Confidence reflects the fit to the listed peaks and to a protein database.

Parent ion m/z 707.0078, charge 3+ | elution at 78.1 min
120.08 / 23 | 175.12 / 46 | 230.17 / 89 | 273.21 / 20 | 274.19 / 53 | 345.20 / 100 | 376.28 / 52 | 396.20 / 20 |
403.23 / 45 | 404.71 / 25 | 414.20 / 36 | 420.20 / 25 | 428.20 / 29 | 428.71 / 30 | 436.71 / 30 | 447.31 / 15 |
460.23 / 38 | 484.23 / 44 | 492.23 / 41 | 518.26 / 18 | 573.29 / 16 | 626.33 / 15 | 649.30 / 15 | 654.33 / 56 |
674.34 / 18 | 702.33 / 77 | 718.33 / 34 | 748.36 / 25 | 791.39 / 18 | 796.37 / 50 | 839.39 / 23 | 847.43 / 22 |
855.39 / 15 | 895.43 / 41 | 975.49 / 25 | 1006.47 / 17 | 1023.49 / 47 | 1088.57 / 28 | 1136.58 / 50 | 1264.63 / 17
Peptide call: (tmt)-DPM(ox)EHQLQVFMDEVR
Confidence: moderate, 70%
Other candidates: (tmt)-DPMEH(ox)QLQVFMDEVR - very weak, 30%
Same sequence; the site is what is uncertain.
Protein's organism: Drosophila melanogaster
Fragment matches for the leading candidate: 120.08 is Imm-F; 175.12 is y1; 230.17 is cleaved tag; 274.19 is y2; 345.20 is b1; 403.23 is y3; 428.20 is b5(2+); 492.23 is b6(2+); 518.26 is y4; 649.30 is y5; 654.33 is b4-CH4SO; 718.33 is b4; 791.39 is b5-CH4SO; 796.37 is y6; 839.39 is y13(2+); 855.39 is b5; 895.43 is y7; 1006.47 is y8-NH3; 1023.49 is y8; 1136.58 is y9; 1264.63 is y10

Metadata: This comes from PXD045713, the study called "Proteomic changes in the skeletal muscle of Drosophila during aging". Sample: Drosophila melanogaster. Sample details: run type: fraction series; strain: w1118; material: thorax (skeletal muscle), male; mixed conditions: age 1 week and 8 weeks; fraction: 10. Protease for the digest: trypsin. The peptide ions were fragmented by HCD; the mass spectrometer was Orbitrap Fusion.